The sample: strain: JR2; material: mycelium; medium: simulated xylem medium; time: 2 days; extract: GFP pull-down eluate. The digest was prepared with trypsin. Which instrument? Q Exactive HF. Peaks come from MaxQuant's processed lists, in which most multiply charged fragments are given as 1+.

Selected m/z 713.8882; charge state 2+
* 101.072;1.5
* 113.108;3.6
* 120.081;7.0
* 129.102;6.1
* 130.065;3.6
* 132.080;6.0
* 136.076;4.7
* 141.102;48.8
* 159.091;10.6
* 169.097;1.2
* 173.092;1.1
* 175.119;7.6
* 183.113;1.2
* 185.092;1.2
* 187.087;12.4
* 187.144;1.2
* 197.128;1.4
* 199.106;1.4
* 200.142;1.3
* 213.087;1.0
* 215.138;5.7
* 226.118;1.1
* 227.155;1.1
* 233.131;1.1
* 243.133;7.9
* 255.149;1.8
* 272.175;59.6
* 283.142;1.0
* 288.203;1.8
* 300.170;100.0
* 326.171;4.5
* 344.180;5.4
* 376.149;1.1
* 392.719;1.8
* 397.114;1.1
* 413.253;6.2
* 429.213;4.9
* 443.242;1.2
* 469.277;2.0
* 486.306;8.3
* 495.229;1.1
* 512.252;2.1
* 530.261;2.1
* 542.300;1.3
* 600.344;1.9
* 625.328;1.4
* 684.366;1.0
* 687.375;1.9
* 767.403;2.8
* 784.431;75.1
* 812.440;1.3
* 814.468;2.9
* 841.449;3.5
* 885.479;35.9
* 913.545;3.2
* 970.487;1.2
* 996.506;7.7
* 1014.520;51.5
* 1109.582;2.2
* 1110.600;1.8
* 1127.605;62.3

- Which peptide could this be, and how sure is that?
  {"IWIETPSNPTLR": 0.99}

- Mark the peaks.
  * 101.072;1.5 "?"
* 113.108;3.6 "?"
* 120.081;7.0 "?"
* 129.102;6.1 "?"
* 130.065;3.6 "?"
* 132.080;6.0 "?"
* 136.076;4.7 "?"
* 141.102;48.8 "?"
* 159.091;10.6 "imm W"
* 169.097;1.2 "?"
* 173.092;1.1 "?"
* 175.119;7.6 "y1"
* 183.113;1.2 "?"
* 185.092;1.2 "internal PS"
* 187.087;12.4 "?"
* 187.144;1.2 "internal TL-CO"
* 197.128;1.4 "internal TL-H2O"
* 199.106;1.4 "internal TP"
* 200.142;1.3 "?"
* 213.087;1.0 "?"
* 215.138;5.7 "internal TL"
* 226.118;1.1 "?"
* 227.155;1.1 "?"
* 233.131;1.1 "?"
* 243.133;7.9 "internal IE"
* 255.149;1.8 "?"
* 272.175;59.6 "a2"
* 283.142;1.0 "?"
* 288.203;1.8 "y2"
* 300.170;100.0 "b2"
* 326.171;4.5 "internal IET-H2O"
* 344.180;5.4 "internal IET"
* 376.149;1.1 "?"
* 392.719;1.8 "y7++"
* 397.114;1.1 "?"
* 413.253;6.2 "b3"
* 429.213;4.9 "internal WIE"
* 443.242;1.2 "y8++"
* 469.277;2.0 "y4-NH3"
* 486.306;8.3 "y4"
* 495.229;1.1 "?"
* 512.252;2.1 "?"
* 530.261;2.1 "internal WIET"
* 542.300;1.3 "b4"
* 600.344;1.9 "y5"
* 625.328;1.4 "b5-H2O"
* 684.366;1.0 "?"
* 687.375;1.9 "y6"
* 767.403;2.8 "y7-NH3"
* 784.431;75.1 "y7"
* 812.440;1.3 "?"
* 814.468;2.9 "?"
* 841.449;3.5 "?"
* 885.479;35.9 "y8"
* 913.545;3.2 "?"
* 970.487;1.2 "?"
* 996.506;7.7 "y9-H2O"
* 1014.520;51.5 "y9"
* 1109.582;2.2 "y10-H2O"
* 1110.600;1.8 "?"
* 1127.605;62.3 "y10"

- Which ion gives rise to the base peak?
  The ion at m/z 300.170 is b2, corresponding to the first 2 residues (IW), charge 1+.